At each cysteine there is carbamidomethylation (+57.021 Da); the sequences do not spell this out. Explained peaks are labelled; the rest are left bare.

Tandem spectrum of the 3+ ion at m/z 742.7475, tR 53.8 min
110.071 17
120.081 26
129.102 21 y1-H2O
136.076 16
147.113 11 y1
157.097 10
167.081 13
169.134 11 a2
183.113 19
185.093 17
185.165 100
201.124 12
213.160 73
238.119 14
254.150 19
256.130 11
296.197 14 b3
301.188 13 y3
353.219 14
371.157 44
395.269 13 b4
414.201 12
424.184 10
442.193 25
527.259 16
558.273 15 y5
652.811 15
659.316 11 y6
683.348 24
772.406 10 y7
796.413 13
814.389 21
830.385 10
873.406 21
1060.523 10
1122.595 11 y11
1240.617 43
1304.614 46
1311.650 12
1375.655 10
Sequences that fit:
* VPVVVQPSVGAAPGPVITPCPGK | probable
Theoretical neutral mass: 2225.2242 Da
Mass error: -1.6 ppm
Bonds covered: 8 of 22
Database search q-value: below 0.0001
Protein: Alpha-2-HS-glycoprotein (AHSG, P80191)
Observed mass: 2225.221 Da
Order taken from the database: V1-V3, V5-A12, P13-V16, P19-C20, P21-G22

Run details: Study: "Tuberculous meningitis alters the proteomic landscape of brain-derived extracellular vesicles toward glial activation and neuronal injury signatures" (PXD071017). The sample was sourced from Oryctolagus cuniculus. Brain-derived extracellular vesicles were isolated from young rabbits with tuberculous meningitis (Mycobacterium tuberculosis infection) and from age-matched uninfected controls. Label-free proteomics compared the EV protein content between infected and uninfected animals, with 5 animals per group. Peptides were generated by digestion with trypsin. The mass spectrometer used for acquisition was Orbitrap Exploris 240.